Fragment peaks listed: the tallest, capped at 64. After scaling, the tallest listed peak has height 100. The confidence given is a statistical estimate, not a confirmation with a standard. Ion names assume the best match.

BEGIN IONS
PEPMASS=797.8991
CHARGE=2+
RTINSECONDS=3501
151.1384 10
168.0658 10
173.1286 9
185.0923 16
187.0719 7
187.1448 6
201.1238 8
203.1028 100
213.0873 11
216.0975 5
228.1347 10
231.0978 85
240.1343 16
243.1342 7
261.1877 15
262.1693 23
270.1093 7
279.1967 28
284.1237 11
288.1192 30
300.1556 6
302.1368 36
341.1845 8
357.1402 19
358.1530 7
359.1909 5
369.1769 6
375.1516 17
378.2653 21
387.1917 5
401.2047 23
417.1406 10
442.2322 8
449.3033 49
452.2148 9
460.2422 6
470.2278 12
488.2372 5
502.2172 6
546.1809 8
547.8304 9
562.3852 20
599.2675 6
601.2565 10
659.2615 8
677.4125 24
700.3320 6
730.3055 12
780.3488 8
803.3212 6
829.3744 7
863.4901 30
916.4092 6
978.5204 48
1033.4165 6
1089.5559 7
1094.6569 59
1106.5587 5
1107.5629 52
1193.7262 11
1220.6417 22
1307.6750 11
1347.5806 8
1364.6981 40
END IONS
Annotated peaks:
ion	m/z
y1	151.1384
SL-28 internal	173.1286
EG internal	187.0719
SL internal	201.1238
a2	203.1028
b2-18	213.0873
VQ internal	228.1347
b2	231.0978
LE internal	243.1342
y2-18	261.1877
y2-17	262.1693
b3-18	270.1093
y2	279.1967
b3	288.1192
DIA internal	300.1556
b4-18	357.1402
b4	375.1516
y3	378.2653
DWD internal	417.1406
y4	449.3033
a5	460.2422
b5-18	470.2278
b5	488.2372
EDWD internal	546.1809
y5	562.3852
b6-18	599.2675
y6	677.4125
y7	863.4901
y8	978.5204
b9	1033.4165
y9-18	1089.5559
y9	1107.5629
y10	1220.6417
y11	1307.6750
y12	1364.6981
Hits:
- TEGSLEDWDIAVQK[Label:2H(4)] [99%]
PTMs: a SILAC label on K14; Molecular formula: C69H103[2H]4N17O26; Monoisotopic mass: 1593.7824 Da; Share of listed intensity explained: 70%; From protein: Spliceosome associated factor 3, U4/U6 recycling protein (SART3, Q15020); Organism: Homo sapiens; Neutral mass: 1593.784 Da

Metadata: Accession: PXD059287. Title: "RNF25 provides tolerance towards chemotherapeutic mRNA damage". Taxonomy: Homo sapiens. Sample details: strain: HAP1; material: cells; dose: 5 µM; time: 4 hours; extract: diGly (ubiquitin remnant) peptide enrichment. Digestion protease: trypsin. The instrument was Q Exactive Plus, and the fragmentation method was HCD.